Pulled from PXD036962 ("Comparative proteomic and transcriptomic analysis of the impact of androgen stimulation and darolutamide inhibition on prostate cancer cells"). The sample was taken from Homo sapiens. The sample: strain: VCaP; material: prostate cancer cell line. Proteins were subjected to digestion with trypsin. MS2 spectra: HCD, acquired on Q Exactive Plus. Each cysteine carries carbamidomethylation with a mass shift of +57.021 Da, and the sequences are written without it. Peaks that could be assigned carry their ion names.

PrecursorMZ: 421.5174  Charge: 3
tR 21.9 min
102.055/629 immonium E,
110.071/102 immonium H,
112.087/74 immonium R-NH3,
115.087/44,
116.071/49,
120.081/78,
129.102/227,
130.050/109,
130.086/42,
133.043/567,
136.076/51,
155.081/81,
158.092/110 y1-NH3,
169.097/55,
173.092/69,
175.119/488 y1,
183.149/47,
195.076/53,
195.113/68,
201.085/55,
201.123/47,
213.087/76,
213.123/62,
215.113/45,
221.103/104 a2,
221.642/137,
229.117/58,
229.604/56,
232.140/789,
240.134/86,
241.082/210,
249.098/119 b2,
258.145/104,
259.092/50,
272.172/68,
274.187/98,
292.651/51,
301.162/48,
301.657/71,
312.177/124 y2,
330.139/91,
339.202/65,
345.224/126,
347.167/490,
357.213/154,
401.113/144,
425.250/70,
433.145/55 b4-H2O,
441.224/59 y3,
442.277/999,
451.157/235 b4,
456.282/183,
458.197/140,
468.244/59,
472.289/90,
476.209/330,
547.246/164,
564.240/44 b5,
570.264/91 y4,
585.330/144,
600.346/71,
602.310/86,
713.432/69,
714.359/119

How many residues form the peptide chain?
A total of 10 residues.

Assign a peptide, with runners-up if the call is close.
(pyro)-QHSDLEEEHR
P(correct): 99%

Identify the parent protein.
Golgi integral membrane protein 4 (GOLIM4, O00461), residues 131 to 140.

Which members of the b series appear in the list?
b2, b4 and b5.

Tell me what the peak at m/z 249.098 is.
The annotation at m/z 249.098 is b2, which stands for the first 2 residues (QH), charge 1+.

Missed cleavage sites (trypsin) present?
No.